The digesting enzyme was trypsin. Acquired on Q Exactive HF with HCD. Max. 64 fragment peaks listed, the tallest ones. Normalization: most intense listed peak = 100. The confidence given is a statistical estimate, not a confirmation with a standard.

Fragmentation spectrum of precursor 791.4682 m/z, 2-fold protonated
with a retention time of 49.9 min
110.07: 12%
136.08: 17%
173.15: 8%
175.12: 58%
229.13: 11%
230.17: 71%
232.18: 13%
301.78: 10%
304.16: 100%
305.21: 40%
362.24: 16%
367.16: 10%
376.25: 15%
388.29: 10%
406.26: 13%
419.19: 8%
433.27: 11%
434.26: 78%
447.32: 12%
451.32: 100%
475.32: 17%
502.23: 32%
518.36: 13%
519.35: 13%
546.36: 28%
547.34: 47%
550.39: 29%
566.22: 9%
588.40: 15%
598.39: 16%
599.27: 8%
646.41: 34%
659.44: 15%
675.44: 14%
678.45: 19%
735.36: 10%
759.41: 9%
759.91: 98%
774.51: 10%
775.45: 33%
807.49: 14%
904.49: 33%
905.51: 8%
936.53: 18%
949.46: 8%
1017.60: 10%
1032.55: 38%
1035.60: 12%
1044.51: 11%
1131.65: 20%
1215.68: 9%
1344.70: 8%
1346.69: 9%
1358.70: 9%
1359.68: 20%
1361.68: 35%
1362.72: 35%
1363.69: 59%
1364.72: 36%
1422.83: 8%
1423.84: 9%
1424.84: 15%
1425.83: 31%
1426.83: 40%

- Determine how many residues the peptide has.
  8 residues.

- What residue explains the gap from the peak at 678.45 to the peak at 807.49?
  The peaks are 129.04 apart, matching glutamate (E) with residue mass 129.04.

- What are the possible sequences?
  [TMTpro]-EIVEEQVK[TMTpro], probability 99%

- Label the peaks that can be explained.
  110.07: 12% [unknown]
136.08: 17% [unknown]
173.15: 8% [unknown]
175.12: 58% [unknown]
229.13: 11% [unknown]
230.17: 71% [unknown]
232.18: 13% [unknown]
301.78: 10% [unknown]
304.16: 100% [unknown]
305.21: 40% [whole tag]
362.24: 16% [unknown]
367.16: 10% [unknown]
376.25: 15% [unknown]
388.29: 10% [unknown]
406.26: 13% [a1]
419.19: 8% [unknown]
433.27: 11% [unknown]
434.26: 78% [b1]
447.32: 12% [unknown]
451.32: 100% [y1]
475.32: 17% [unknown]
502.23: 32% [unknown]
518.36: 13% [unknown]
519.35: 13% [a2]
546.36: 28% [unknown]
547.34: 47% [b2]
550.39: 29% [y2]
566.22: 9% [unknown]
588.40: 15% [unknown]
598.39: 16% [unknown]
599.27: 8% [unknown]
646.41: 34% [b3]
659.44: 15% [unknown]
675.44: 14% [unknown]
678.45: 19% [y3]
735.36: 10% [unknown]
759.41: 9% [unknown]
759.91: 98% [unknown]
774.51: 10% [unknown]
775.45: 33% [b4]
807.49: 14% [y4]
904.49: 33% [b5]
905.51: 8% [unknown]
936.53: 18% [y5]
949.46: 8% [unknown]
1017.60: 10% [unknown]
1032.55: 38% [b6]
1035.60: 12% [y6]
1044.51: 11% [unknown]
1131.65: 20% [unknown]
1215.68: 9% [unknown]
1344.70: 8% [unknown]
1346.69: 9% [unknown]
1358.70: 9% [unknown]
1359.68: 20% [unknown]
1361.68: 35% [unknown]
1362.72: 35% [unknown]
1363.69: 59% [unknown]
1364.72: 36% [unknown]
1422.83: 8% [unknown]
1423.84: 9% [unknown]
1424.84: 15% [unknown]
1425.83: 31% [unknown]
1426.83: 40% [unknown]
Likely also present: [TMTpro]-GILSVQDM[Oxidation]DER (2+), giving 175.12 (y1), 304.16 (y2), 419.19 (y3), 475.32 (b2), 566.22 (y4), 588.40 (b3), 675.44 (b4), 774.51 (b5)